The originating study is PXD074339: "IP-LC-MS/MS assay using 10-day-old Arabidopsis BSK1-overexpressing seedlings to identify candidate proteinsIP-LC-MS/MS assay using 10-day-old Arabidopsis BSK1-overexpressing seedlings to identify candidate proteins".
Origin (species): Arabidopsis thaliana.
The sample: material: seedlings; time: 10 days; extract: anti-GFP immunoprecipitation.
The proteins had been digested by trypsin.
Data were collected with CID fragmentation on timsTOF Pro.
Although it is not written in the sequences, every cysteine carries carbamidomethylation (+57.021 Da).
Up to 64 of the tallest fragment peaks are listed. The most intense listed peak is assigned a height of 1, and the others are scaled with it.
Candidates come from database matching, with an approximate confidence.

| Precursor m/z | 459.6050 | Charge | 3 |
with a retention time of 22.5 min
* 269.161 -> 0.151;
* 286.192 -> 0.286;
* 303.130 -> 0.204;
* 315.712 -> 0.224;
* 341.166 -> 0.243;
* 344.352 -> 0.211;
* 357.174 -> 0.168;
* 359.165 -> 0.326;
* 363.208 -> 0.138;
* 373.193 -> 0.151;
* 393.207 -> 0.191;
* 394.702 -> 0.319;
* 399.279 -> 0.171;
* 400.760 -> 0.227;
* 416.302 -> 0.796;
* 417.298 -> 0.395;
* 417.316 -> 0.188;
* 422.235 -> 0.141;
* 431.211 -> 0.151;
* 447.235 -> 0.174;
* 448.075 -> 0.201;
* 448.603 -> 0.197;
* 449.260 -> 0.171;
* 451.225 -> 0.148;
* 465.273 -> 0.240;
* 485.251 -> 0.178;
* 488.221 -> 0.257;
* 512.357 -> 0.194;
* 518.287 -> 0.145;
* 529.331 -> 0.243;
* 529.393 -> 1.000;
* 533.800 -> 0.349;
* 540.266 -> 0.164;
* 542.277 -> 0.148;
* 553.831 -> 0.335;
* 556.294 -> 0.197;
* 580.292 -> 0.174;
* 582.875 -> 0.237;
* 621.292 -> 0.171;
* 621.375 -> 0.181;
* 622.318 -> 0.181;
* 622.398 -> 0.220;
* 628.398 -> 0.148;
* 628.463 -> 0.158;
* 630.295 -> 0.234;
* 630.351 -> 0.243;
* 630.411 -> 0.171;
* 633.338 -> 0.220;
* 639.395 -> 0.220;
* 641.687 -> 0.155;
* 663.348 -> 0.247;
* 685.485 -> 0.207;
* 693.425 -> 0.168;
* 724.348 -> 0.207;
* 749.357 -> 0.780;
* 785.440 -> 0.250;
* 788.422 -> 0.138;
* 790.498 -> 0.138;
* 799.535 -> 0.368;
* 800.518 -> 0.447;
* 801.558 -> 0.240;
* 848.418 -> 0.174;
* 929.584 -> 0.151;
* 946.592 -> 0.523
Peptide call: TNSKFNGVILKR
Assignment confidence: 98%
Modified residues: none
Calculated monoisotopic mass: 1375.7936 Da
Error: -0.3 ppm
Matched intensity: 23%
Backbone bonds with an ion: 6 of 11
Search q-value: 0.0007
Precursor neutral mass: 1375.793 Da
Residues whose order the peaks leave open: T1-S3, F5-N6, L10-R12
Fragment matches: 286.192 is y2-NH3+, 303.130 is b3+, 416.302 is y3+, 447.235 is int KFNG, 512.357 is y4-NH3+, 529.331 is y9-NH3++, 685.485 is y6+, 749.357 is b7+, 848.418 is b8+, 946.592 is y8+